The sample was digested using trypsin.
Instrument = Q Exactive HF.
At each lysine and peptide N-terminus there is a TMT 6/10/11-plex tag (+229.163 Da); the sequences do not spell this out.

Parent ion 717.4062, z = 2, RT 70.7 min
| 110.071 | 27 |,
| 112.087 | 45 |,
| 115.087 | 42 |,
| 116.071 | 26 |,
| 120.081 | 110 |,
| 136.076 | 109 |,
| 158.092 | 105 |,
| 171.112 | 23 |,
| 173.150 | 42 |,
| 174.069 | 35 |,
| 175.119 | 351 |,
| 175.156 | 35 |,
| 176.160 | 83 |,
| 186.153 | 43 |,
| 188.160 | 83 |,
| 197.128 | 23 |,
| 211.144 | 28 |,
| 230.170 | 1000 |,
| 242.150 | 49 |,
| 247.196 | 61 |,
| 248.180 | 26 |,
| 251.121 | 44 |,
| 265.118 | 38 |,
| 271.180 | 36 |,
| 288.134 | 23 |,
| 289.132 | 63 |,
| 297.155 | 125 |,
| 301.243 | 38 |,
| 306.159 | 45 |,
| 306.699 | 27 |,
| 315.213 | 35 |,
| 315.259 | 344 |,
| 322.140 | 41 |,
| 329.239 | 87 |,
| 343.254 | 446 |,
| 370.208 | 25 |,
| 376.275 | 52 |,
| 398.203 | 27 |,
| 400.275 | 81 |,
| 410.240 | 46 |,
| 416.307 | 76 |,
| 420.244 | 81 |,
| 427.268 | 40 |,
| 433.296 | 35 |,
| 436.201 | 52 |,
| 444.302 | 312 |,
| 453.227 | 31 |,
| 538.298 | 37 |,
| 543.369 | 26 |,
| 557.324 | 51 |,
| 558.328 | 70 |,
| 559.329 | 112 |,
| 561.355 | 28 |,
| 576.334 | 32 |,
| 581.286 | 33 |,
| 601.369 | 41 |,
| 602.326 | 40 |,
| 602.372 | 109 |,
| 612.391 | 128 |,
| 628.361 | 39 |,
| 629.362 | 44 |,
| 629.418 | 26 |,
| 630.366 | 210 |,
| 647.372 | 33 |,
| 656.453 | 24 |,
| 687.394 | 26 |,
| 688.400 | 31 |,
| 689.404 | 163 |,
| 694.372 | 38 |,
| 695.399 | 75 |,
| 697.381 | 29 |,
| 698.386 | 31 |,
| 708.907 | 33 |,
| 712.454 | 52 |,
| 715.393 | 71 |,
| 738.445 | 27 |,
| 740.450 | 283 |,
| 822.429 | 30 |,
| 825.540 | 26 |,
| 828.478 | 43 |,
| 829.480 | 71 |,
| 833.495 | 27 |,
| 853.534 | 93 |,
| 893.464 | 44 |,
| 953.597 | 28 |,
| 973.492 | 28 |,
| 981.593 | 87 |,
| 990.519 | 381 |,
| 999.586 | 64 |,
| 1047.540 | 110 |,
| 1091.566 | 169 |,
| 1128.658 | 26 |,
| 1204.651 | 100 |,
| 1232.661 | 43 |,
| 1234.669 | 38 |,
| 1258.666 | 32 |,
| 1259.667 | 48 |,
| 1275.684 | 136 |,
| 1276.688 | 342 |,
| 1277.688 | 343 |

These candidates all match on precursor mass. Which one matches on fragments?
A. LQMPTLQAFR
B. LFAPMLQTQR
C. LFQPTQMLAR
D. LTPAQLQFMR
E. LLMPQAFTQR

D: LTPAQLQFMR.

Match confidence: very high, 99%
Ion assignments:
ion	m/z
y1	175.119
y2	306.159
y3	453.227
y4	581.286
y5	694.372
y6	822.429
y7	893.464
y8	990.519
y9	1091.566
b1	343.254
b2	444.302
b4	612.391
b5	740.450
b6	853.534
b7	981.593
b8	1128.658
y1-NH3	158.092
y2-NH3	289.132
y3-NH3	436.201
y8-NH3	973.492
a1	315.259
a2	416.307
a5	712.454
a6	825.540
a7	953.597
internal PAQ	297.155
internal QLQ	370.208
internal TPAQ	398.203
internal PAQL	410.240
internal PAQLQ	538.298
immonium R-NH3	112.087
immonium F	120.081
tag ion	230.170